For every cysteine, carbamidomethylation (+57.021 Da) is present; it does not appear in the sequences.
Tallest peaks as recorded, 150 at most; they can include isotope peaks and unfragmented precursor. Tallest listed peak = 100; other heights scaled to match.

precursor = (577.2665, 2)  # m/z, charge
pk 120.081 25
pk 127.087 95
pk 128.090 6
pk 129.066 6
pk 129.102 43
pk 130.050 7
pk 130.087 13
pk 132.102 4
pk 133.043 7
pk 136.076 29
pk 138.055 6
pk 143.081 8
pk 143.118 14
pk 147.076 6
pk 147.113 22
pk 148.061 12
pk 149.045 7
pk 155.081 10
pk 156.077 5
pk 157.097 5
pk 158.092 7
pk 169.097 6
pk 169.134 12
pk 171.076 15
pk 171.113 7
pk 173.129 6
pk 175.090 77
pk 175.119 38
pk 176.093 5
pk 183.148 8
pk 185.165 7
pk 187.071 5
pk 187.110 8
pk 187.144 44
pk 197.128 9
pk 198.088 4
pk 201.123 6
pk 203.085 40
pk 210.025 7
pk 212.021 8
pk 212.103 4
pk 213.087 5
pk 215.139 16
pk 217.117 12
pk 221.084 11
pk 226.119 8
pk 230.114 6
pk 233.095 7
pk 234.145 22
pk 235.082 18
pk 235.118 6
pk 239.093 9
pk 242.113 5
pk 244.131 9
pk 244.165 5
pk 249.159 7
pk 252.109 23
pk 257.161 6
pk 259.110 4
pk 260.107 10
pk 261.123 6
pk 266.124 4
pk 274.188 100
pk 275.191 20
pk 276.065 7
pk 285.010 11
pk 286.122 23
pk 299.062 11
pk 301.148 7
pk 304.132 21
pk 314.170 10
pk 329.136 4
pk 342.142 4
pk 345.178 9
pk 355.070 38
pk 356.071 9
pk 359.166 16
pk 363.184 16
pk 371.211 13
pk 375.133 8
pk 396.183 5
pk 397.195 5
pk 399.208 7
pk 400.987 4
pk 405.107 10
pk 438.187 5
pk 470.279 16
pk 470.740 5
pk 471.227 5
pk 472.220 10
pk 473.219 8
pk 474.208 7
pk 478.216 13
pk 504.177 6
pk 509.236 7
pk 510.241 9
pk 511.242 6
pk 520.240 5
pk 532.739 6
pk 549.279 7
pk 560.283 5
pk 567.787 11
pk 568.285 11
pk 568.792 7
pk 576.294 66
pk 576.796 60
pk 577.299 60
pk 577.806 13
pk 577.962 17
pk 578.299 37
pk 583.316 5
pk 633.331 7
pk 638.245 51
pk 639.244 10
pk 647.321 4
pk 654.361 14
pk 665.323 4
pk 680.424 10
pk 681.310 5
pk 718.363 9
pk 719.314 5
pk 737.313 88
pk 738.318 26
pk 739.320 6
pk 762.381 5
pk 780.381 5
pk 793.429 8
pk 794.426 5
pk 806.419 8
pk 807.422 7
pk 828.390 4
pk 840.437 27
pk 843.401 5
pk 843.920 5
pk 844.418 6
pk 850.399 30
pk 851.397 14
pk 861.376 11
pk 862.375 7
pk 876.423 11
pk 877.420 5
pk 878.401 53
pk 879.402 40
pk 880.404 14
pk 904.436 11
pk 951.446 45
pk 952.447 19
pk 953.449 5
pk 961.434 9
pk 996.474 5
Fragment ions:
y1 +K	147.113
y2 +S	234.145
y3 +E	363.184
y4 +D	478.216
y5 +C	638.245
y6 +V	737.313
y7 +I	850.399
y8 +T	951.446
b2 +AM	203.085
b3 +T	304.132
y1-H2O	129.102
y1-NH3	130.087
y2-NH3	217.117
y3-H2O	345.178
y9-H2O++	532.739
b3-H2O	286.122
b4-H2O	399.208
a2	175.090
internal-VCD	375.133
internal-CDE	405.107
internal-VCDE	504.177
imm. C(cam)	133.043
a2 13C	176.093
y5 13C	639.244
y6 13C	738.318
y6 13C2	739.320
y7 13C	851.397
y8 13C	952.447
y8 13C2	953.449
Best hit: AMTIVCDESK (99%)
Chemical formula: C46H80N12O18S2
Calculated monoisotopic mass: 1152.5155 Da
Share of listed intensity explained: 29%
Bonds covered: 8 of 9
Protein: Eukaryotic translation initiation factor 3 subunit I (TIF34, A0ABP0C590)
Protein positions: 140-149
Order taken from the database: A1-M2

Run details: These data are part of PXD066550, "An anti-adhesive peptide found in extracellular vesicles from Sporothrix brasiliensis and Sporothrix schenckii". The sample comes from Sporothrix sp. enzyme=trypsin. Fragment spectra were generated by HCD and measured on Orbitrap Exploris 480.